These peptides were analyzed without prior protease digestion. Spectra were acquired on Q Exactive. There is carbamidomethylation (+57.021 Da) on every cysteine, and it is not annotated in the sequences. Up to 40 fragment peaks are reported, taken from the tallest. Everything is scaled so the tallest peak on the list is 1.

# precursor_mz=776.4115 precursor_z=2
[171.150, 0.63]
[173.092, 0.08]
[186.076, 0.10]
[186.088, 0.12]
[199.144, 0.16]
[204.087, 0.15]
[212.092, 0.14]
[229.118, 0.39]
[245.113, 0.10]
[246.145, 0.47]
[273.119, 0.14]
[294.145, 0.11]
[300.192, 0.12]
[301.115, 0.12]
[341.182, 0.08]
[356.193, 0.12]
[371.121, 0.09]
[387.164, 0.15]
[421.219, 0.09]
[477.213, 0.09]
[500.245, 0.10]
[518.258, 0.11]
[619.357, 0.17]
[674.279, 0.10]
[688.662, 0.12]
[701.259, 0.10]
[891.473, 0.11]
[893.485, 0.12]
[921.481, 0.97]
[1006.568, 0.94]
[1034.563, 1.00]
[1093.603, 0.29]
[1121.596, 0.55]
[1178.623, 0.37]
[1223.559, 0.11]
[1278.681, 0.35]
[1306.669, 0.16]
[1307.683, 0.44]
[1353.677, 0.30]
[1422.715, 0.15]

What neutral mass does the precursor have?
1550.808 Da, i.e. (m/z − 1.00728) × 2.

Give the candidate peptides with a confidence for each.
#1 VVTYRSSQISGQNL [0.99]

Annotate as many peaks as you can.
{"a2": 171.150, "internal GQ": 186.088, "b2": 199.144, "y2-NH3": 229.118, "y2": 246.145, "internal SGQ": 273.119, "b3": 300.192, "y3-H2O": 356.193, "internal SGQN": 387.164, "internal TYR": 421.219, "y5-H2O": 500.245, "y5": 518.258, "b5": 619.357, "a8": 893.485, "b8": 921.481, "a9": 1006.568, "b9": 1034.563, "a10": 1093.603, "b10": 1121.596, "b11": 1178.623, "a12": 1278.681, "b12": 1306.669, "y12": 1353.677}

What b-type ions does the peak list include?
b2, b3, b5, b8, b9, b10, b11 and b12.

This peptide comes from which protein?
C-type lectin domain family 4 member E (Clec4e, Q9R0Q8, Mus musculus), residues 44 to 57.

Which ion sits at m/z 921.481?
What appears at m/z 921.481 is b8, namely the first 8 residues (VVTYRSSQ), charge 1+.